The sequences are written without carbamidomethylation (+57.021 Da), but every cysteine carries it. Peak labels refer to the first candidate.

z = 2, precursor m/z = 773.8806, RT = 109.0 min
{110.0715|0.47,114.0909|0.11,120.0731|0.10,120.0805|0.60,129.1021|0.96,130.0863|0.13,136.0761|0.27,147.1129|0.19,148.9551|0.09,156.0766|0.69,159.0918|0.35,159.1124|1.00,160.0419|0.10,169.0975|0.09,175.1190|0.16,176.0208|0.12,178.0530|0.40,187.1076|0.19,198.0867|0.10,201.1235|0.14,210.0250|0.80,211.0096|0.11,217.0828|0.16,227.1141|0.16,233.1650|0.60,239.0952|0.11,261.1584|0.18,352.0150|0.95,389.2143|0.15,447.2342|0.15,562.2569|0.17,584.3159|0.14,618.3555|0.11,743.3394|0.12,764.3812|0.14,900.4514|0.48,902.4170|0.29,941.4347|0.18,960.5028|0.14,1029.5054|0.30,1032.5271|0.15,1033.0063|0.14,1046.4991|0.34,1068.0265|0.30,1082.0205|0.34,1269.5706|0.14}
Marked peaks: y1+ +K (147.11) | y3+ +WN (447.23) | y4+ +D (562.26) | y8+ (900.45) | y9+ +E (1029.51) | b2+ +FI (261.16) | b3+ +Q (389.21) | y1-H2O+ (129.10) | y1-NH3+ (130.09) | b11-NH3+ (1269.57) | a2+ (233.17) | immonium F (120.08) | immonium W (159.09)
Putative IDs:
1. FIQEEGPALDWNK: 0.99
Calculated mass: 1545.7464 Da
Explained intensity: 34%
Bond coverage: 7 of 12
Measured neutral mass: 1545.747 Da

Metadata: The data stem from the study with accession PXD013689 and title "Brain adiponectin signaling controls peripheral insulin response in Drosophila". The sample derives from Drosophila melanogaster. Sample conditions: material: whole larvae lysate; extract: anti-Myc immunoprecipitation. Proteins were digested with trypsin. The instrument was Q Exactive.